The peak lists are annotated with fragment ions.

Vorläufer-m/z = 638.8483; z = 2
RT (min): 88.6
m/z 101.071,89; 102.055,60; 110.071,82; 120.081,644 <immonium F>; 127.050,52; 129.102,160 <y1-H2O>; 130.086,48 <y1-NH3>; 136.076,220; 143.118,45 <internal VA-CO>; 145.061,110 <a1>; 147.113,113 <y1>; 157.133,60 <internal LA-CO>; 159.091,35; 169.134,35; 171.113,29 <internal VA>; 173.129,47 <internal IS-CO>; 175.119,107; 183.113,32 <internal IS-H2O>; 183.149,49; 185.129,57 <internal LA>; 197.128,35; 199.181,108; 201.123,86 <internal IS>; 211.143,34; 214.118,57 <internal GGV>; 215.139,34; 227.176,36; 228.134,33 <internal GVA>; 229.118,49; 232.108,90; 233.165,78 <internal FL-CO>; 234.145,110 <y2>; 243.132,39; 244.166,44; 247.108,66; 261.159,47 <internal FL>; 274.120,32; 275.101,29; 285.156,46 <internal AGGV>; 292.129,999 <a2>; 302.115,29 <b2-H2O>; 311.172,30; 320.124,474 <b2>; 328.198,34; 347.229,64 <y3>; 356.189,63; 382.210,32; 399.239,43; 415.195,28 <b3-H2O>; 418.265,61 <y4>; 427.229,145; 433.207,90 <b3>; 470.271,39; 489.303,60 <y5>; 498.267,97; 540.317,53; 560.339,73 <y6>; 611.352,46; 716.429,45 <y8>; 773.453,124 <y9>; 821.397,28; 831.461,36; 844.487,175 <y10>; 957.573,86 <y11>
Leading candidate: [+57.0215]-DFLAGGVAAAISK [moderate, 65%]
Observed mass: 1275.682 Da

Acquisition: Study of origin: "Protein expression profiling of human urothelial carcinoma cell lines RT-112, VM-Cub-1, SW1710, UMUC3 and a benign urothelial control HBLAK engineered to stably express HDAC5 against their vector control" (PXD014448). The material is from Homo sapiens. The sample: strain: VM-CUB-1; material: cultured cells; genotype: HDAC5 overexpression (lentiviral); health: urothelial carcinoma; medium: DMEM GlutaMAX with 10% fetal calf serum. For digestion, trypsin was used. The measurements used Q Exactive as the mass spectrometer and HCD for fragmentation.